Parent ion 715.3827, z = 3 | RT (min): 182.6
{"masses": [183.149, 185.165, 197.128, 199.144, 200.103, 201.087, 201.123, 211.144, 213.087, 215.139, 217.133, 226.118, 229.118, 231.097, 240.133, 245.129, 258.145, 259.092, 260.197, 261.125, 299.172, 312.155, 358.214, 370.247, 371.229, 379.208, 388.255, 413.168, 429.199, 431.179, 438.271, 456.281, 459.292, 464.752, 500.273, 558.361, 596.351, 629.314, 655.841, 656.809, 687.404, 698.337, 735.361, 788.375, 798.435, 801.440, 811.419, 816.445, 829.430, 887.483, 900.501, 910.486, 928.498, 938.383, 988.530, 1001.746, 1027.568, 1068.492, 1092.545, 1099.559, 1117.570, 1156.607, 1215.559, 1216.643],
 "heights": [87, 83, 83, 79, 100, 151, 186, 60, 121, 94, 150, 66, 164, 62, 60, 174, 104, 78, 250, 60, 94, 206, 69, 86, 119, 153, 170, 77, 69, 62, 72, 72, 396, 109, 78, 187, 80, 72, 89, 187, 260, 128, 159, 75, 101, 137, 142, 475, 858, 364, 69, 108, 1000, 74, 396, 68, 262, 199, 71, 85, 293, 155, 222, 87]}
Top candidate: KEELESIVVETAEEVAQLK
Confidence in the match: 0.99
Mods: none
Molecular formula: C93H158N22O35
Theoretical neutral mass: 2143.1260 Da
Precursor error: +0.1 ppm
Intensity explained: 75%
Bonds covered: 14 of 18
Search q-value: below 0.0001
Measured neutral mass: 2143.126 Da
Stretches of unproven order: K1-E2, E3-L4, S6-I7, L18-K19
Ions assigned:
int VV	199.144
int AQ	200.103
int AE	201.087
int SI	201.123
int ET-H2O	213.087
int VE	229.118
int ET	231.097
b2-H2O	240.133
b2	258.145
int EE	259.092
y2	260.197
int VAQ	299.172
y3-H2O	370.247
y3-NH3	371.229
y3	388.255
int AEEV	429.199
int ETAE	431.179
y4	459.292
b8^2	464.752
b4	500.273
y5	558.361
b5	629.314
b12-H2O^2	655.841
y6	687.404
b6-H2O	698.337
y7-H2O	798.435
a7	801.440
b7-H2O	811.419
y7	816.445
b7	829.430
y8	887.483
a8	900.501
b8-H2O	910.486
b8	928.498
y9	988.530
b9	1027.568
y10-H2O	1099.559
y10	1117.570
b10	1156.607
y11	1216.643

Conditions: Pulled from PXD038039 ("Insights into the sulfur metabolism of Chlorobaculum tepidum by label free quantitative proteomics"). The sample was sourced from Chlorobaculum tepidum TLS. Recorded for this sample: material: whole cell lysate; time: 20 hours post incubation. Proteolysis was carried out with trypsin. The technique used to fragment the peptides was HCD.